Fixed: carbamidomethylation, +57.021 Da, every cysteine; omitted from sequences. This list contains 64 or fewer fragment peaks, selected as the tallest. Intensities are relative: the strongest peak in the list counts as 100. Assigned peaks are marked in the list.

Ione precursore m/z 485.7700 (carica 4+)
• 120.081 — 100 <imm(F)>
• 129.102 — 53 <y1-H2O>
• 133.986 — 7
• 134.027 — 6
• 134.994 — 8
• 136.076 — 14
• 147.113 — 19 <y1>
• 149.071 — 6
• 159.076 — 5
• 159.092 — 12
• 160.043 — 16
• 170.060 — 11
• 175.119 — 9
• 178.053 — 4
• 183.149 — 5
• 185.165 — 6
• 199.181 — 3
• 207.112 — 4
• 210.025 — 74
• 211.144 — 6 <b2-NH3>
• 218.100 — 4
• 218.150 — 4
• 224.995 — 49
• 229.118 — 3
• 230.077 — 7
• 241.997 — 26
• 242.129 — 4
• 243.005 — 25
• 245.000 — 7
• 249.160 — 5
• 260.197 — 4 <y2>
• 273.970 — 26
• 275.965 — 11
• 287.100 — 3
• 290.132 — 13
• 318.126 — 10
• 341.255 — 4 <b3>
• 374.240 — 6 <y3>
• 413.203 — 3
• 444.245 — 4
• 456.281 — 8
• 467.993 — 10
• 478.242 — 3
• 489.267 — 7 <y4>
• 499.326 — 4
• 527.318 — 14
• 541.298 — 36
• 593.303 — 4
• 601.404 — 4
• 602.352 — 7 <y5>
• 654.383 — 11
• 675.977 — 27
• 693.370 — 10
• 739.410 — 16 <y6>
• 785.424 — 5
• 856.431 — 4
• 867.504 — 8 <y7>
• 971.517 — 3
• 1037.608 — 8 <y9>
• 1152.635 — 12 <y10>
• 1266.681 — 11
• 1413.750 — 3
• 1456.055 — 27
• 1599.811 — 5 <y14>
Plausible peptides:
1) KVINAFDDGLKHLDNLK (confidence 99%)
Modifications: none
Error: -0.9 ppm
Intensity explained: 31%
Backbone bonds with an ion: 10 of 16
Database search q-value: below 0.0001
Probably co-isolated: WMIPPEAK, 2+, precursor 486.25. Ions: y2 at 218.150, b2 at 318.126, y4 at 444.245, y5 at 541.298, y6 at 654.383, y7 at 785.424

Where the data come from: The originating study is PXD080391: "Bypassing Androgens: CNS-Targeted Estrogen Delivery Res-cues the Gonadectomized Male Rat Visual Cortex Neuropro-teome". organism=Rattus norvegicus. The sample: strain: Brown Norway; material: visual cortex. Proteolytic enzyme: trypsin. Tandem mass spectra were obtained on Orbitrap Exploris 480.